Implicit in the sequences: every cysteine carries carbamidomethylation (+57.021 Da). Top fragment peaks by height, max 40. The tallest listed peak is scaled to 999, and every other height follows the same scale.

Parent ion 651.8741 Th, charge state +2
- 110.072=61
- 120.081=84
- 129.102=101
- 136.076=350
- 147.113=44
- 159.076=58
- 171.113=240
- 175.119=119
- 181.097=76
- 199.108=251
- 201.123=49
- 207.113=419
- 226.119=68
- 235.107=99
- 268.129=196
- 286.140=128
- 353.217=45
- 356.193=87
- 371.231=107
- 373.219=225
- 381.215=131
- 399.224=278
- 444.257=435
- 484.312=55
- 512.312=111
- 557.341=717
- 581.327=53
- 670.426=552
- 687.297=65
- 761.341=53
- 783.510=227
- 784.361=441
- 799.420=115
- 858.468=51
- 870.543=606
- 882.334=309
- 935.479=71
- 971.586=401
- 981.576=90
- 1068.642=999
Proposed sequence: AYPTSLILAPTR (almost certain, 99%)
PTMs: none | Formula: C60H99N15O17 | Precursor error: -0.5 ppm | Cleavages seen: 9 of 11 | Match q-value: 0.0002 | Order not fixed by the main ion series: A1-Y2, P10-T11
Peak labels: 136.076: immonium Y, 171.113: int. PT-CO, 175.119: y1, 181.097: int. PT-H2O, 199.108: int. PT, 201.123: int. SL, 207.113: a2, 235.107: b2, 268.129: int. PTS-H2O, 286.140: int. PTS, 356.193: y3-NH3, 373.219: y3, 399.224: int. PTSL, 444.257: y4, 512.312: int. PTSLI, 557.341: y5, 670.426: y6, 783.510: y7, 870.543: y8, 971.586: y9, 1068.642: y10

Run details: Sample organism: Sordaria macrospora. Conditions of this sample: material: mycelium; medium: biomalt maize medium (BMM), liquid; time: 3 days growth; extract: anti-TagRFP-T pulldown, in-gel tryptic digest. Proteins were digested with trypsin. Spectra from Q Exactive HF. Processing: isotope clusters collapsed and converted to charge 1; other peaks left as measured.